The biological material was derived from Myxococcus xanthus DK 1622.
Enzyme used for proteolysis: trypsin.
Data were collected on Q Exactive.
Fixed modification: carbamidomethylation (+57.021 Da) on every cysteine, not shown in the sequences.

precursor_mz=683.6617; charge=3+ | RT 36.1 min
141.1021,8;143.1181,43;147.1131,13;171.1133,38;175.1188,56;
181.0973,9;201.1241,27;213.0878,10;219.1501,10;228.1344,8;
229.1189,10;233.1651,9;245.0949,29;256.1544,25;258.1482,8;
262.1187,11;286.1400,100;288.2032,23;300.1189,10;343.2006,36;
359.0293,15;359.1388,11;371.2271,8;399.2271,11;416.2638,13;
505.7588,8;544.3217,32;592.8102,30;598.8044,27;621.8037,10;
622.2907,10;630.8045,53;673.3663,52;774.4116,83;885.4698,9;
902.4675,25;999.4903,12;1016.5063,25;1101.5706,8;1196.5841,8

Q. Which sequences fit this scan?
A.
1. VADLFNEPM(ox)NQTEQQLR (confidence 99%)

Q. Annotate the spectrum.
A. 175.1188 [y1+], 288.2032 [y2+], 416.2638 [y3+], 544.3217 [y4+], 673.3663 [y5+], 774.4116 [y6+], 902.4675 [y7+], 1016.5063 [y8+], 630.8045 [y10++], 171.1133 [b2+], 286.1400 [b3+], 399.2271 [b4+], 999.4903 [y8-NH3+], 598.8044 [y10-CH4SO++], 621.8037 [y10-H2O++], 622.2907 [y10-NH3++], 143.1181 [a2+], 258.1482 [a3+], 371.2271 [a4+], 201.1241 [int. DL-CO], 229.1189 [int. DL], 245.0949 [int. PM(ox)], 262.1187 [int. FN], 359.1388 [int. PM(ox)N]

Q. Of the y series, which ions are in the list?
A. y1, y2, y3, y4, y5, y6, y7, y8 and y10.

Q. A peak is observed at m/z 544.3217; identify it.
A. Ion: y4+. m/z: 544.3217. Corresponds to the last 4 residues (QQLR), charge 1+.

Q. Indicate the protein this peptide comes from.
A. Cyclic nucleotide-binding domain protein (MXAN_6248, Q1CYZ6), residues 269 to 285.

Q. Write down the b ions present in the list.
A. b2, b3 and b4.